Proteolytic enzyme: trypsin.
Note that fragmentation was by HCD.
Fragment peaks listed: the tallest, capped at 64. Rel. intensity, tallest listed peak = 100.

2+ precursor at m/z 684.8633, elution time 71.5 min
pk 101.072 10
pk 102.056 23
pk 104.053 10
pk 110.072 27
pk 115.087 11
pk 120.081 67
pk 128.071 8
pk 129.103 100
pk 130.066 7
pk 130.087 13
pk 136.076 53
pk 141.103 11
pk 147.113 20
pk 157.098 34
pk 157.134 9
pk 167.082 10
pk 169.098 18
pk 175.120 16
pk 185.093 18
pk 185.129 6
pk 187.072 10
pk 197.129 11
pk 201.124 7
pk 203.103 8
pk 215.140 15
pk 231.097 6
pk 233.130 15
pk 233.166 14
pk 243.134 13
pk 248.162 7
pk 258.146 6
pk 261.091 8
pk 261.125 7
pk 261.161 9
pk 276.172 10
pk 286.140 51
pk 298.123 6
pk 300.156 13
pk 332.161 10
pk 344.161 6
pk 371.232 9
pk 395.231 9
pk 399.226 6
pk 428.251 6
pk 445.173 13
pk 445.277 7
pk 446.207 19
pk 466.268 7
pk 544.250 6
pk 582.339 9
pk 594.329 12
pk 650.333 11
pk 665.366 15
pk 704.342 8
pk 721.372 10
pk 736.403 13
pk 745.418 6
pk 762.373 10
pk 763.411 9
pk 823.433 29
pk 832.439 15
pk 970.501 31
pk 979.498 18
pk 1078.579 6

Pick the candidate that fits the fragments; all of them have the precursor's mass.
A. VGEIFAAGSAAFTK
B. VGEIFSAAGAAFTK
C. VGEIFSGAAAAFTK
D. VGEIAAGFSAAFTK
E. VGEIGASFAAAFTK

B, which is VGEIFSAAGAAFTK.

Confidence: firm, 99%
Fragment annotation:
* 102.056 = imm(E)
* 120.081 = imm(F)
* 129.103 = a2
* 130.087 = y1-NH3
* 147.113 = y1
* 157.098 = b2
* 187.072 = internal-GE
* 215.140 = internal-EI-CO
* 233.166 = internal-IF-CO
* 243.134 = internal-EI
* 248.162 = y2
* 258.146 = a3
* 261.161 = internal-IF
* 286.140 = b3
* 300.156 = internal-GEI
* 371.232 = a4
* 395.231 = y3
* 399.226 = b4
* 466.268 = y4
* 594.329 = y6
* 665.366 = y7
* 736.403 = y8
* 823.433 = y9
* 970.501 = y10